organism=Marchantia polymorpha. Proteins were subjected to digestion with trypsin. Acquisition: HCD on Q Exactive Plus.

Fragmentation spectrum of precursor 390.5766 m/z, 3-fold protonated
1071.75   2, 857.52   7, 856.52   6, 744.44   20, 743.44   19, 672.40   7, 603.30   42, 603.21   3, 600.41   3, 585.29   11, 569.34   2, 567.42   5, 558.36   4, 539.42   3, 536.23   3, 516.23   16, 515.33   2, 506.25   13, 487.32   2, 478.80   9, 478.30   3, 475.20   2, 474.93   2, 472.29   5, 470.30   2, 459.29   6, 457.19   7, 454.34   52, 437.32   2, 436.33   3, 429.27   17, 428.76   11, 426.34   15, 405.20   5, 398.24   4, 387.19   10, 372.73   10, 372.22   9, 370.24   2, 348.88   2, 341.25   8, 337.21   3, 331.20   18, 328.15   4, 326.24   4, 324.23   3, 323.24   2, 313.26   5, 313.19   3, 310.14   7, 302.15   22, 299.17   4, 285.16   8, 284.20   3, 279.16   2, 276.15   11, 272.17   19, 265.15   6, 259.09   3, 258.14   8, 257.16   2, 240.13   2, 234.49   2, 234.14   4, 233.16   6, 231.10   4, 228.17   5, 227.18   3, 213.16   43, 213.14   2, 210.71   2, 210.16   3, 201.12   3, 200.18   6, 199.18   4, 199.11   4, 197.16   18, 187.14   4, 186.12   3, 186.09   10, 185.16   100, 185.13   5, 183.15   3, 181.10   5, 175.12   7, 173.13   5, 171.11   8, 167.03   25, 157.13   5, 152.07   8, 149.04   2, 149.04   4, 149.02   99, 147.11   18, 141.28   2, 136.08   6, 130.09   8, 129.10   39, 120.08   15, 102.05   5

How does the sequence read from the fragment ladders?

The neutral mass of the precursor (m/z 390.5766, 3+) is 1168.708 Da.

y ladder (C-terminus first), start = water + proton (19.018):
y1 147.11: +128.09 = K
y2 276.15: +129.04 = E
y3 405.20: +129.05 = E
y4 506.25: +101.05 = T
y5 603.30: +97.05 = P
What is left from the last y ion to MH+: 566.42 = an unread stretch

The b-ion series, read from the N-terminus, with a start of 1.007 (one proton):
b2 228.17: +227.16 = maybe K + V; order not shown
b3 341.25: +113.08 = L/I
b4 454.34: +113.09 = L/I
b5 567.42: +113.08 = L/I

Combined: <227.16>LLLPTEEK. These steps give only the mass of each gap. L is written for L/I.

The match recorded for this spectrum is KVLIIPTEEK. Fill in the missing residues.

227.16 = KV (calculated 227.163)
Peptide mass: 1168.707 Da (calculated).

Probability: 0.99
Marked peaks:
  102.05 E immonium
  129.10 y(1)-H2O
  130.09 y(1)-NH3
  147.11 y(1)
  200.18 a(2)
  210.16 b(2)-H2O
  228.17 b(2)
  258.14 y(2)-H2O
  276.15 y(2)
  302.15 y(5)++
  310.14 int(PTE-H2O)
  313.26 a(3)
  323.24 b(3)-H2O
  324.23 b(3)-NH3
  326.24 int(VLI)
  328.15 int(PTE)
  341.25 b(3)
  387.19 y(3)-H2O
  405.20 y(3)
  426.34 a(4)
  436.33 b(4)-H2O
  437.32 b(4)-NH3
  454.34 b(4)
  457.19 int(PTEE)
  506.25 y(4)
  539.42 a(5)
  567.42 b(5)
  585.29 y(5)-H2O
  603.30 y(5)
Probably co-isolated: VLVLANVKPSK, charge 3, m/z 389.92; its peaks: b(2) 213.16, y(2) 234.14, y(3) 331.20, y(4) 459.29, y(5) 558.36, y(6) 672.40, y(7) 743.44, y(8) 856.52